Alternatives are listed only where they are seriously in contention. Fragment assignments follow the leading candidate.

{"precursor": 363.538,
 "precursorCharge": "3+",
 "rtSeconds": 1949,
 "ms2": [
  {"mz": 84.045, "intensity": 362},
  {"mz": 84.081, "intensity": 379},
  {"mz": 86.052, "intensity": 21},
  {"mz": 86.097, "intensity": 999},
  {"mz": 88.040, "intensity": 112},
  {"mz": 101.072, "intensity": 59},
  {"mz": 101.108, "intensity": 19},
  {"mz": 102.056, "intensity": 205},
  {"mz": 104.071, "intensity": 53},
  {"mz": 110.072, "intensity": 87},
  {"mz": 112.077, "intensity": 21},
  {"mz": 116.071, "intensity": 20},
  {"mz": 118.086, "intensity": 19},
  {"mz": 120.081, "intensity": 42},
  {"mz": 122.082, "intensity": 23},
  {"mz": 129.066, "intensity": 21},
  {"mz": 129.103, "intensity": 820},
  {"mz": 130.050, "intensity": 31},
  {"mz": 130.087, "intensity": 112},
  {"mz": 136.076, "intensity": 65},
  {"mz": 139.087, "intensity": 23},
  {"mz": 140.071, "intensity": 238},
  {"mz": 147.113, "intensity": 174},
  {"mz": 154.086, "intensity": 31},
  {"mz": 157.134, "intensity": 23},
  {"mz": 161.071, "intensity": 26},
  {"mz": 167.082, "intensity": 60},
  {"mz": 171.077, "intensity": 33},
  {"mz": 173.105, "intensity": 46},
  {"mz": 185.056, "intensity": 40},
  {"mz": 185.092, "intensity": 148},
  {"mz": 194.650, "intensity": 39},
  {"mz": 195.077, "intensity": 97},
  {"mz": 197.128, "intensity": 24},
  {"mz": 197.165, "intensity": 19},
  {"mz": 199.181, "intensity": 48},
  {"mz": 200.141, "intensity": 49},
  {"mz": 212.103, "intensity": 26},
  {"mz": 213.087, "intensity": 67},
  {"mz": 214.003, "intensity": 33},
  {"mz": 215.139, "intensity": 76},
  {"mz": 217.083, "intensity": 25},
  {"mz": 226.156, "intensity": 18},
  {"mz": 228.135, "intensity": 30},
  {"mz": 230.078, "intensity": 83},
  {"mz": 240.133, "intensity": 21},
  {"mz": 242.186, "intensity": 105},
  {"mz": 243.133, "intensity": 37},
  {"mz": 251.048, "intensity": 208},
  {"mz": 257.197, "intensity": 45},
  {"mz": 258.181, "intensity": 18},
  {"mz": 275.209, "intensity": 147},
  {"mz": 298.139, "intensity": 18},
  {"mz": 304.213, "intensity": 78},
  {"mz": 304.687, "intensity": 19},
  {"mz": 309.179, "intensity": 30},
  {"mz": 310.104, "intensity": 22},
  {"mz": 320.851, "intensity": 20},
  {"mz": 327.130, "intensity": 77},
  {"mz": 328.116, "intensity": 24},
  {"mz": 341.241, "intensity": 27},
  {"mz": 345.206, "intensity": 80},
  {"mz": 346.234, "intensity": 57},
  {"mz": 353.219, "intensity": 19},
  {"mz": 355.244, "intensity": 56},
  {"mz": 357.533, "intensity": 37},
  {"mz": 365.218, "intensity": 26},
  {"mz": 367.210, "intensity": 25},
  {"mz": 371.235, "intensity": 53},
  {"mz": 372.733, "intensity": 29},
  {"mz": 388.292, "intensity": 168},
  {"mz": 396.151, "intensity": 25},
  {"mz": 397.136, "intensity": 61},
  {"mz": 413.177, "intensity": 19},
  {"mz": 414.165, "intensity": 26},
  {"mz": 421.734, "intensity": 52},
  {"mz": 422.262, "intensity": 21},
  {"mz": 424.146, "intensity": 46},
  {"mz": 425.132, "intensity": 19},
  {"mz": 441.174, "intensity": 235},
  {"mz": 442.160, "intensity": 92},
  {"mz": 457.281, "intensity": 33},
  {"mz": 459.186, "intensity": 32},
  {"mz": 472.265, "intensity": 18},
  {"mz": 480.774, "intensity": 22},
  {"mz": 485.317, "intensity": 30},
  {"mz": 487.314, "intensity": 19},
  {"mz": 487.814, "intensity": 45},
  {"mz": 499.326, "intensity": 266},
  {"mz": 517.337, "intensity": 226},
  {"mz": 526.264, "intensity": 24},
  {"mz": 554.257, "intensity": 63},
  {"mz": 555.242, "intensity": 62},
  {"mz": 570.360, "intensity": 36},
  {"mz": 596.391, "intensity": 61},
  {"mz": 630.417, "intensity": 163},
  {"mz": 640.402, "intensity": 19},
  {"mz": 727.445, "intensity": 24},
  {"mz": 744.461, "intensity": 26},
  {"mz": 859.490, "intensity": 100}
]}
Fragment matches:
84.045,immonium E-H2O
84.081,immonium K-NH3
86.097,immonium L/I
88.040,immonium D
101.072,a1
101.108,immonium K
102.056,immonium E
129.103,y1-H2O
130.087,y1-NH3
147.113,y1
194.650,y3²⁺
200.141,NL-CO internal
212.103,b2-H2O
213.087,b2-NH3
215.139,LE-CO internal
217.083,TD internal
228.135,NL internal
230.078,DN internal
242.186,LK internal
243.133,LE internal
257.197,y2-H2O
258.181,y2-NH3
275.209,y2
320.851,y8³⁺
327.130,b3-H2O
328.116,b3-NH3
357.533,precursor-H2O³⁺
372.733,y6²⁺
388.292,y3
421.734,y7-NH3²⁺
441.174,b4-H2O
442.160,b4-NH3
459.186,b4
472.265,y8-NH3²⁺
480.774,y8²⁺
499.326,y4-H2O
517.337,y4
554.257,b5-H2O
555.242,b5-NH3
630.417,y5
727.445,y6-NH3
744.461,y6
859.490,y7
Suggested sequence: QTDNLELKK
Confidence: 0.99
Mods: none; Calculated mass: 1087.5873 Da; Bonds covered: 8 of 8; Residues the ladder does not order: none

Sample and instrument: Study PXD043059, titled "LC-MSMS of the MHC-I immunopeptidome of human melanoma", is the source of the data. Species sampled: Homo sapiens. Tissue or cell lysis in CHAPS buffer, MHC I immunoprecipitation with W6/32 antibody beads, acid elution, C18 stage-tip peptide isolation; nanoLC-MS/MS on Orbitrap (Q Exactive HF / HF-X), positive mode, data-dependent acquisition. Sample details: extract: MHC class I immunoprecipitated peptides. Which protease was used? None; the peptides were measured undigested.